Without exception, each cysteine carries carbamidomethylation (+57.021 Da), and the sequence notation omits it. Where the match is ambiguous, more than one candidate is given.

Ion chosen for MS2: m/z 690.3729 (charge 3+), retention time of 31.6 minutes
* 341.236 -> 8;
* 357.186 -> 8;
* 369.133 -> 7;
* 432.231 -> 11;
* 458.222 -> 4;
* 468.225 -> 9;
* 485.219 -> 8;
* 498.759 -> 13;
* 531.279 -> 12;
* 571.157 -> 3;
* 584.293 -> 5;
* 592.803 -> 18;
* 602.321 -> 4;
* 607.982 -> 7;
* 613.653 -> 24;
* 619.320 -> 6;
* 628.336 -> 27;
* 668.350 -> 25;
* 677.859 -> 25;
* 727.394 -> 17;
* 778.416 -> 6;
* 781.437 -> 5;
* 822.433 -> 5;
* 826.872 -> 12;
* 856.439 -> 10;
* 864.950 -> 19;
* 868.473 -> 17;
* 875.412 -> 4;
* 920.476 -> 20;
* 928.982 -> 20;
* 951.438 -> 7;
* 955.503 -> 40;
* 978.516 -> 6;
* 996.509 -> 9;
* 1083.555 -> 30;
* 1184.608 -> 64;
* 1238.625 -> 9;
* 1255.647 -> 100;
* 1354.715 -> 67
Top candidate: IVQSSTVVATQSSLHVQER
Assignment confidence: 99%
PTMs: none
Monoisotopic mass: 2068.0913 Da
Error: +2.7 ppm
Backbone bonds with an ion: 12 of 18
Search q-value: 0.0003
Neutral mass: 2068.097 Da
Residues the ladder does not order: S4-T6, H15-R19
Ion assignments:
584.293	y10-NH3^2
592.803	y10^2
619.320	y11-H2O^2
668.350	y5
677.859	y12^2
727.394	y13^2
781.437	y6
856.439	y16-NH3^2
864.950	y16^2
868.473	y7
920.476	y17-NH3^2
928.982	y17^2
955.503	y8
978.516	y18^2
1083.555	y9
1184.608	y10
1238.625	y11-NH3
1255.647	y11
1354.715	y12

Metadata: Organism(s): Arabidopsis thaliana. Recorded for this sample: strain: Col-0; time: 2.5 weeks growth; medium: soil, 16 hour photoperiod. The proteins had been digested by trypsin. Spectra from Q Exactive.